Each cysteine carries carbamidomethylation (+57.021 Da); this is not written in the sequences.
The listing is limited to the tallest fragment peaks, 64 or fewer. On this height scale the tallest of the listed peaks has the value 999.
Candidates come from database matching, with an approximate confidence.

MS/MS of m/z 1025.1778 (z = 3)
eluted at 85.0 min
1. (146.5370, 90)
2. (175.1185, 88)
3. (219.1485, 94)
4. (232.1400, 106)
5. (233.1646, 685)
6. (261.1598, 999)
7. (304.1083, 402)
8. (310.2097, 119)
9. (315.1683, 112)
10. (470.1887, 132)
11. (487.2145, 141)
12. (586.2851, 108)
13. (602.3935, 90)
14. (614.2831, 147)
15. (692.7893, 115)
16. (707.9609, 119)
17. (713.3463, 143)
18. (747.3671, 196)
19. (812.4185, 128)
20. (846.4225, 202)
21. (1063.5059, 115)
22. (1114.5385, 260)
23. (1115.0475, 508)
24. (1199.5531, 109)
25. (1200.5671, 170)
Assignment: IFVGDSQVPIVFENTDLHSYVVMNHGR
P(correct): 0.90
Mods: none; Error: -0.4 ppm; Cleavages seen: 9 of 26; Protein match: Nidogen-1 (NID1, A6QNS6); Taxon: Bos taurus; Neutral mass: 3072.512 Da
Fragment annotation: b2 (261.1598) | a2 (233.1646) | y19^2 13C (1115.0475) | y19^2 (1114.5385) | b8 (846.4225) | b7 (747.3671) | y5 (614.2831) | y6 (713.3463) | y7 (812.4185) | int. VPI (310.2097) | int. SQV (315.1683) | y10 (1199.5531) | y2 (232.1400) | y1 (175.1185)

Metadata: The material is from Bos taurus. Sample details: material: anterior pituitary; time: 21 weeks of age. Protein digestion was performed with trypsin. Spectra were recorded on Q Exactive HF using HCD fragmentation.